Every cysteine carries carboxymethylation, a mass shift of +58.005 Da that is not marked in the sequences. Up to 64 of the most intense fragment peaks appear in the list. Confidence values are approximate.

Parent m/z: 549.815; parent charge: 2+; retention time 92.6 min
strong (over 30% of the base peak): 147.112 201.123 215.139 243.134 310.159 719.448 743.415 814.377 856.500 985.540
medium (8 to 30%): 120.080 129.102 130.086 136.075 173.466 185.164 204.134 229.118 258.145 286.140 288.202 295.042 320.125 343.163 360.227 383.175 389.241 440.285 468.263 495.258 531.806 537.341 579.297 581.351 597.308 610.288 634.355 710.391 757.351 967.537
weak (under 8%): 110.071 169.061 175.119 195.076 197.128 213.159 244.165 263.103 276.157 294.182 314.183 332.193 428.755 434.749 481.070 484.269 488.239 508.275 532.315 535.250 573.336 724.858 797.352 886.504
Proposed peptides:
#1 IELK(+226.08)LEK (highly likely)
Modified residues: biotinylation on K4; Elemental formula: C50H87N11O14S; Explained intensity: 45%; Bond coverage: 6 of 6; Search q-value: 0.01; Observed mass: 1097.615 Da
Annotation: {"147.112": "y1", "276.157": "y2", "389.241": "y3", "743.415": "y4", "856.500": "y5", "428.755": "y5^2+", "985.540": "y6", "243.134": "b2", "710.391": "b4", "129.102": "y1-18", "130.086": "y1-17", "258.145": "y2-18", "967.537": "y6-18", "484.269": "y6-18^2+", "215.139": "a2", "579.297": "internal ELK(+226.08)-18", "581.351": "internal LK(+226.08)L", "597.308": "internal ELK(+226.08)"}

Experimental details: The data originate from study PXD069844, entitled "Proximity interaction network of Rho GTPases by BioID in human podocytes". Sample organism: Homo sapiens. Recorded for this sample: material: immortalized podocytes, streptavidin pulldown; treatment: BioID bait Rac1; genotype: nucleotide-free mutant. The peptides result from digestion with trypsin. The peptides were measured on Orbitrap Fusion.